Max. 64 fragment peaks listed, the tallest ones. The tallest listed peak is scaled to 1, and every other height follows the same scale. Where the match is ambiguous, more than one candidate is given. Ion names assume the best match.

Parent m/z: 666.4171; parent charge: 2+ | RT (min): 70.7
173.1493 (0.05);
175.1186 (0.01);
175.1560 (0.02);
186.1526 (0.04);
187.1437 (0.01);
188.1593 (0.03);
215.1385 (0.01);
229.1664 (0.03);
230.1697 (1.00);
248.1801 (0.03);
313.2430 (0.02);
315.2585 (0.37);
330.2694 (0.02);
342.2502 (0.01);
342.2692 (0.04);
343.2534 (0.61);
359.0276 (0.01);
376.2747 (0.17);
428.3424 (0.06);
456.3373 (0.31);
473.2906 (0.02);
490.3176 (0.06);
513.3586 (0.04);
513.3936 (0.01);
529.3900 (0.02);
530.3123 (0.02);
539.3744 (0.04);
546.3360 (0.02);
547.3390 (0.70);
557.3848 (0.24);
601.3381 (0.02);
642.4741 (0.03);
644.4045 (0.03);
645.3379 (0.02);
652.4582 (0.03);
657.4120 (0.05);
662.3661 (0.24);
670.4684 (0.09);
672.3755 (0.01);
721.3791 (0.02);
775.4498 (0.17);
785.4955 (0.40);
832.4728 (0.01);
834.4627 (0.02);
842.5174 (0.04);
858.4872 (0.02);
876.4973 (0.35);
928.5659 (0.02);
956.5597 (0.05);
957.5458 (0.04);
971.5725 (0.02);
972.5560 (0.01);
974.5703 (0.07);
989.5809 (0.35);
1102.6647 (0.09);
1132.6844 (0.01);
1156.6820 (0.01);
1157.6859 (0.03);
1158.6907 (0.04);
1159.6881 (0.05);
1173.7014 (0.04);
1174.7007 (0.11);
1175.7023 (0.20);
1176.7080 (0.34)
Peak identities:
| m/z | ion |
|---|---|
| 376.2747 | y(1) |
| 490.3176 | y(2) |
| 547.3390 | y(3) |
| 662.3661 | y(4) |
| 775.4498 | y(5) |
| 876.4973 | y(6) |
| 989.5809 | y(7) |
| 343.2534 | b(1) |
| 456.3373 | b(2) |
| 557.3848 | b(3) |
| 670.4684 | b(4) |
| 785.4955 | b(5) |
| 842.5174 | b(6) |
| 956.5597 | b(7) |
| 473.2906 | y(2)-NH3 |
| 530.3123 | y(3)-NH3 |
| 645.3379 | y(4)-NH3 |
| 858.4872 | y(6)-H2O |
| 971.5725 | y(7)-H2O |
| 972.5560 | y(7)-NH3 |
| 539.3744 | b(3)-H2O |
| 652.4582 | b(4)-H2O |
| 315.2585 | a(1) |
| 428.3424 | a(2) |
| 529.3900 | a(3) |
| 642.4741 | a(4) |
| 928.5659 | a(7) |
| 657.4120 | parent-H2O++ |
| 187.1437 | internal-LT-CO |
| 215.1385 | internal-LT |
| 230.1697 | tag ion |
Proposed peptide: [TMT6plex]-ILTLDGNK[TMT6plex], probability 70% / another sequence or form, probability 30%
Measured neutral mass: 1330.820 Da

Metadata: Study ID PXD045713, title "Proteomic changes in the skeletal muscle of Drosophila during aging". Sample organism: Drosophila melanogaster. Sample details: run type: fraction series; strain: w1118; material: thorax (skeletal muscle), male; mixed conditions: age 1 week and 8 weeks; fraction: 5. Proteins were subjected to digestion with trypsin. Instrument: Orbitrap Fusion (fragmentation by HCD).